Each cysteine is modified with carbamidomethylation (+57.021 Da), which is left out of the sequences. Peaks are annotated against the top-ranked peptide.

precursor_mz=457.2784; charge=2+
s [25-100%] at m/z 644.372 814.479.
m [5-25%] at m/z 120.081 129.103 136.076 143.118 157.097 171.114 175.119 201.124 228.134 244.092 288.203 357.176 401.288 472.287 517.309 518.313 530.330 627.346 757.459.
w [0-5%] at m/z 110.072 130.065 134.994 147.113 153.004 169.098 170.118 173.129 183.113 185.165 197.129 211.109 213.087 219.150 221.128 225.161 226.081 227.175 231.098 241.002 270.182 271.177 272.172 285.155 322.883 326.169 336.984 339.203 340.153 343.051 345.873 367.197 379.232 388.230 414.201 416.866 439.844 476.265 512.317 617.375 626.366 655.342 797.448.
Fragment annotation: y1 +R 175.119 | y2 +L 288.203 | y3 +L 401.288 | y4 +E 530.330 | y5 +N 644.372 | y6 +L 757.459 | y6^2 379.232 | y7 +G 814.479 | b2 +VG 157.097 | b3 +L 270.182 | y2-17 271.177 | y4-18 512.317 | y5-18 626.366 | y5-17 627.346 | y7-17 797.448 | b4-17 367.197 | a2 129.103 | int(GL-28) 143.118 | int(GL) 171.114 | int(NE-18) 226.081 | int(LL) 227.175 | int(LN) 228.134 | int(NE) 244.092 | int(GLN) 285.155 | int(LNE) 357.176 | int(GLNE) 414.201
Best match: VGLNELLR
Estimated probability: 99%
Share of listed intensity explained: 73% | Backbone bonds with an ion: 7 of 7 | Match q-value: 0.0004 | From protein: 2,3,4,5-tetrahydropyridine-2,6-dicarboxylate N-succinyltransferase (dapD, A0AAW9D0L3) | Location: 266-273 | Species: Burkholderia thailandensis | Observed mass: 912.542 Da

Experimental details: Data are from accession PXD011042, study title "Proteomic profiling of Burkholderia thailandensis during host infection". The study's record names Homo sapiens and Burkholderia thailandensis. Sample details: extract: total lysate (input); fraction: gel band 10. The protease here was trypsin. MS instrument: Q Exactive.